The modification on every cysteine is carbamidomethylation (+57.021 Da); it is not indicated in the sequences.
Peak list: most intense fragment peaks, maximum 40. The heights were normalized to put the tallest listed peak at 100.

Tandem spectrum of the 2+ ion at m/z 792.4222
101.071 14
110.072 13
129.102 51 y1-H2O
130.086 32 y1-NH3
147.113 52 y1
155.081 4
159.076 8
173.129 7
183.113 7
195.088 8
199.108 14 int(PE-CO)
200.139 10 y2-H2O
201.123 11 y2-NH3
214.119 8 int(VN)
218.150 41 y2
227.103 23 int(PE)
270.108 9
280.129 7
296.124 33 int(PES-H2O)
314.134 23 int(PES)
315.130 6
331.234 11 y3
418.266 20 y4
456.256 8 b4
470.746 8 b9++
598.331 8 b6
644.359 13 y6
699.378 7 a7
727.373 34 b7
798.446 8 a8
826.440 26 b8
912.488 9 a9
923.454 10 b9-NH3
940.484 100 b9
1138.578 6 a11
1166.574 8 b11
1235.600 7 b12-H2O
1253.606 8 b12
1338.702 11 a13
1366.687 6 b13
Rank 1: RGLEAAEVNPESLAK (prob. 99%)
Molecular formula: C67H114N20O24
Calculated monoisotopic mass: 1582.8315 Da
Error: -1.0 ppm
Backbone bonds with an ion: 9 of 14
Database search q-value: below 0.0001
Source protein: Zinc finger ZZ-type and EF-hand domain-containing protein 1 (Zzef1, Q5SSH7)
Position in protein: 1404-1418
Organism: Mus musculus
Observed mass: 1582.830 Da

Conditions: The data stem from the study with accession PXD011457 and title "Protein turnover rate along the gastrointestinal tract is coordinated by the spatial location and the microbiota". The sample was taken from Mus musculus. The study measures protein turnover and expression of intestinal epithelial cell proteins in mice by in vivo stable isotope labelling over time. Five intestinal segments are compared, and germ-free mice are compared with conventionally raised mice. Sample conditions: fraction: SAX fraction pH 11. Proteolysis: trypsin. Fragmentation technique: HCD.